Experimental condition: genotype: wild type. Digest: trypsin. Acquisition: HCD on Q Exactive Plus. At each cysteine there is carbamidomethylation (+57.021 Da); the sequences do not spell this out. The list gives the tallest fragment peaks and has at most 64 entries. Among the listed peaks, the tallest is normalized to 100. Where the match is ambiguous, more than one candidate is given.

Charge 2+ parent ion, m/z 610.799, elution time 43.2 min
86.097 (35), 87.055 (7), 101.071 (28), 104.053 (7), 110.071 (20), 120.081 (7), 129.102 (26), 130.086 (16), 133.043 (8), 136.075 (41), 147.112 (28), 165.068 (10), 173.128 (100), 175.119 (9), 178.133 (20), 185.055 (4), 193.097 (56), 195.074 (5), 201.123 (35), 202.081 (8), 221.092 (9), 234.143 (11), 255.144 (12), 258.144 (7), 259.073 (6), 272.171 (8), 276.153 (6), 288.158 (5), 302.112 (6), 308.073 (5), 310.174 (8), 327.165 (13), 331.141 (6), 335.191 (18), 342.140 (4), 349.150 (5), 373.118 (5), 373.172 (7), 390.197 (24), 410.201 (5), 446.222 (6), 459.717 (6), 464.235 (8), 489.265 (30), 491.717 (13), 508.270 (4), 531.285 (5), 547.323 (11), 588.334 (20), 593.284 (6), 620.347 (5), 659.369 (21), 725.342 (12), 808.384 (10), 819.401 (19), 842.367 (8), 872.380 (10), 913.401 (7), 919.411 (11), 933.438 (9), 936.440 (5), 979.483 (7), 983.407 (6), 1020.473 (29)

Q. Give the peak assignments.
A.
* 147.11 = y1
* 276.15 = y2
* 390.20 = y3
* 489.27 = y4
* 588.33 = y5
* 659.37 = y6
* 819.40 = y7
* 410.20 = y7(2+)
* 933.44 = y8
* 1020.47 = y9
* 201.12 = b2
* 288.16 = b3
* 129.10 = y1-H2O
* 130.09 = y1-NH3
* 258.14 = y2-H2O
* 373.17 = y3-NH3
* 173.13 = a2
* 202.08 = SN internal
* 331.14 = CAV internal
* 86.10 = L/I immonium
* 87.06 = N immonium
* 133.04 = C(cam) immonium

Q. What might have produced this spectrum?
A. {"SLSNCAVVNEK": "99%"}

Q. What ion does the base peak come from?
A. You are looking at a2 at m/z 173.128, which corresponds to the first 2 residues (SL), charge 1+, minus CO.

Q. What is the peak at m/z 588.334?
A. m/z 588.334 corresponds to y5, i.e. the last 5 residues (VVNEK), charge 1+.

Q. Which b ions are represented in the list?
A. b2 and b3.

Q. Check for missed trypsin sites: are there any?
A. None present.